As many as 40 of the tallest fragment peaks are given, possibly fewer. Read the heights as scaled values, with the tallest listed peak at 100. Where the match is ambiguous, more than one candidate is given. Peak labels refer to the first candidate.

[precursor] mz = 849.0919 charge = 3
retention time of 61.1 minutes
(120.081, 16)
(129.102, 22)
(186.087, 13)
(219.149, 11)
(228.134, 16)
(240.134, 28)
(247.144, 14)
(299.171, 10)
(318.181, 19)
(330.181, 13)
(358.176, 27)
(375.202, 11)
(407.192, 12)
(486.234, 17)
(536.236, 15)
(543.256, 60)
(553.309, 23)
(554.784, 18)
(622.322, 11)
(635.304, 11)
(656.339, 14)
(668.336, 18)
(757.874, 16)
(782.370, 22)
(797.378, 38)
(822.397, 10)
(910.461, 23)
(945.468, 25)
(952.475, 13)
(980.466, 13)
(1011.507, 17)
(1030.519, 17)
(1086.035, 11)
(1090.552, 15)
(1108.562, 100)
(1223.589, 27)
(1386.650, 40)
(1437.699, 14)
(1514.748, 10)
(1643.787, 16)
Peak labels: imm(F) 120.08, y1-H2O 129.10, internal QG 186.09, internal FV-CO 219.15, internal VQ 228.13, internal FV 247.14, internal QGI 299.17, internal GIF 318.18, a3 330.18, b3 358.18, internal FVQ 375.20, internal KYD 407.19, b4 486.23, internal EKYD 536.24, b5 543.26, y4 553.31, y9 2+ 554.78, b6 656.34, y5 668.34, y12 2+ 757.87, y6 797.38, y13 2+ 822.40, y7 910.46, y15 2+ 945.47, y8 1011.51, y17 2+ 1030.52, y18-NH3 2+ 1086.04, y9-H2O 1090.55, y9 1108.56, y10 1223.59, y11 1386.65, b12 1437.70, y12 1514.75, y13 1643.79
Rank 1: [-17.0265]-QFVQGIFVEKYDPTIEDSYRK - very high, 99%
PTMs: cyclisation to pyroglutamate on the N-terminus
Chemical formula: C118H173N27O36
Theoretical neutral mass: 2544.2537 Da
Matched intensity: 88%
Observed mass: 2544.254 Da
Residues whose order the peaks leave open: Q1-V3, F7-V8, S18-K21

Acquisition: Material from Homo sapiens was analysed. The sample: clinical group: histologically normal; time: adult; material: natural killer cells; extract: basic reversed-phase peptide fractionation; method: basic reversed-phase fractionation, LTQ Orbitrap Elite; fraction: 02. The fragmentation method was HCD.